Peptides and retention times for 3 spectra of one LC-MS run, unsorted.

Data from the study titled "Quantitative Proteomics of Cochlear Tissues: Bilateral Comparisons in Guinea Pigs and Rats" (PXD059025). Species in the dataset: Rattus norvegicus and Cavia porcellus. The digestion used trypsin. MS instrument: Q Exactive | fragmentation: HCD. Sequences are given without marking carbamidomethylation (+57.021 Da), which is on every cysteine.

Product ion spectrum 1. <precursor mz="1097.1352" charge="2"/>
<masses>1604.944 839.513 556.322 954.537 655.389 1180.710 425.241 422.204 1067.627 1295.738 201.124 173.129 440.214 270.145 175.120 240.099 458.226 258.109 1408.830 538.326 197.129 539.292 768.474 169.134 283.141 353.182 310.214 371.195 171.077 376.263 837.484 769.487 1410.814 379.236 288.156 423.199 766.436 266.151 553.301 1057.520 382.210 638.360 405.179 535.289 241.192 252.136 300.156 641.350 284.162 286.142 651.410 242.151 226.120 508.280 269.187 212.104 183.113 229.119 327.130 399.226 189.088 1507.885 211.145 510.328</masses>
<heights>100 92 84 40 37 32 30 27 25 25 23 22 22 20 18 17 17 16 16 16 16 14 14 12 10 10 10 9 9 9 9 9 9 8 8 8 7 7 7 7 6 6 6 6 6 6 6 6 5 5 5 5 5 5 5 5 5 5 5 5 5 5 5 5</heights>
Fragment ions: 175.120 -> y_1, 556.322 -> y_5, 655.389 -> y_6, 768.474 -> y_7, 839.513 -> y_8, 954.537 -> y_9, 1067.627 -> y_10, 1180.710 -> y_11, 1295.738 -> y_12, 1408.830 -> y_13, 1507.885 -> y_14, 1604.944 -> y_15, 201.124 -> b_2, 288.156 -> b_3, 539.292 -> y_5-NH3, 638.360 -> y_6-NH3, 183.113 -> b_2-H2O, 270.145 -> b_3-H2O, 371.195 -> b_4-H2O, 458.226 -> b_5-H2O, 173.129 -> a_2, 169.134 -> internal PV-CO, 171.077 -> internal ST-H2O, 189.088 -> internal ST, 197.129 -> internal PV, 211.145 -> internal LP, 212.104 -> internal PN, 229.119 -> internal LD, 283.141 -> internal PNA, 300.156 -> internal IDA, 310.214 -> internal LPV, 382.210 -> internal VPNA, 399.226 -> internal TSLP, 425.241 -> internal PVLD, 538.326 -> internal PVLDL, 651.410 -> internal PVLDLI
Candidate: SISTSLPVLDLIDAIVPNAVR (firm)
tR = 59.7 min

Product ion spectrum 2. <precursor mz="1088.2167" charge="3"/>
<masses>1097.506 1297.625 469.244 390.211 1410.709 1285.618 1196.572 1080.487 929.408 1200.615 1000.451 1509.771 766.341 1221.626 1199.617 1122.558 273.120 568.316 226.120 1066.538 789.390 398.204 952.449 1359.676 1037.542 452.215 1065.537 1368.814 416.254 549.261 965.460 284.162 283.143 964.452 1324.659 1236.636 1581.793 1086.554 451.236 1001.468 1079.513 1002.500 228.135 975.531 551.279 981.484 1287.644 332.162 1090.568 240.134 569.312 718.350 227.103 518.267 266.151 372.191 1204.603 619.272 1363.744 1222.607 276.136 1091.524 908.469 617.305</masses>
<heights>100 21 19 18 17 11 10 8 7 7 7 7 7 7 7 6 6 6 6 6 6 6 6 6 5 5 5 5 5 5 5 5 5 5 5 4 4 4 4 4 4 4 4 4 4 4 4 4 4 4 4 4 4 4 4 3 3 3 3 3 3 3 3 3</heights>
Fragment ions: 390.211 -> y_3, 619.272 -> y_5, 766.341 -> y_6, 929.408 -> y_7, 1000.451 -> y_8, 1097.506 -> y_9, 549.261 -> y_9++, 1196.572 -> y_10, 1297.625 -> y_11, 1410.709 -> y_12, 1509.771 -> y_13, 276.136 -> b_2, 518.267 -> b_4, 718.350 -> b_6, 789.390 -> b_7, 952.449 -> b_8, 1065.537 -> b_9, 1122.558 -> b_10, 1285.618 -> b_11, 1080.487 -> y_9-NH3, 1221.626 -> b_11-CH4SO, 1037.542 -> a_9, 266.151 -> internal PVS-H2O, 273.120 -> internal SNA, 284.162 -> internal PVS, 332.162 -> internal PAY, 372.191 -> internal VSNA, 398.204 -> internal PVSN, 469.244 -> internal PVSNA, 568.316 -> internal PVSNAV, 1066.538 -> b_9 isotope
Candidate: M[Oxidation]KEIAEAYLGYPVSNAVITVPAYFNDSQR (firm)
tR = 40.1 min

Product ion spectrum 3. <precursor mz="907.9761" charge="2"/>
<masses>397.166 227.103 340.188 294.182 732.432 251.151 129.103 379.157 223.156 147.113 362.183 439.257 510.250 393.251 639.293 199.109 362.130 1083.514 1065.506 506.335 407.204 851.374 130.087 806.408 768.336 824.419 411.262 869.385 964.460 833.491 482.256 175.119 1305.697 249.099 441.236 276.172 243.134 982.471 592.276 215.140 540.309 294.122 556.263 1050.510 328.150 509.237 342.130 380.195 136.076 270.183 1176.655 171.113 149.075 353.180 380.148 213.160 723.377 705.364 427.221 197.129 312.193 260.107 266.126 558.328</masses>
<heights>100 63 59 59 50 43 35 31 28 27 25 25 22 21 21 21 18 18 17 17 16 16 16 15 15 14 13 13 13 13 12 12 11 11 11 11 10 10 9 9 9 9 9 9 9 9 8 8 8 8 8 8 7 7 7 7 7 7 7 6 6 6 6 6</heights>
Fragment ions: 147.113 -> y_1, 294.182 -> y_2, 393.251 -> y_3, 506.335 -> y_4, 732.432 -> y_6, 1176.655 -> y_10, 1305.697 -> y_11, 260.107 -> b_2, 397.166 -> b_3, 510.250 -> b_4, 639.293 -> b_5, 768.336 -> b_6, 869.385 -> b_7, 982.471 -> b_8, 1083.514 -> b_9, 129.103 -> y_1-H2O, 130.087 -> y_1-NH3, 276.172 -> y_2-H2O, 379.157 -> b_3-H2O, 851.374 -> b_7-H2O, 964.460 -> b_8-H2O, 1065.506 -> b_9-H2O, 482.256 -> a_4, 171.113 -> internal TP-CO, 197.129 -> internal TL-H2O, 199.109 -> internal TP, 213.160 -> internal LV, 215.140 -> internal TL, 223.156 -> internal HL-CO, 227.103 -> internal PE, 243.134 -> internal LE, 251.151 -> internal HL, 266.126 -> internal QH, 312.193 -> internal LTP, 328.150 -> internal TPE, 340.188 -> internal PEL, 362.183 -> internal HLE-H2O, 380.195 -> internal HLE, 439.257 -> internal PELV, 441.236 -> internal LTPE, 509.237 -> internal HLEE
Candidate: MQHLEETLTPELVFK (firm)
tR = 34.2 min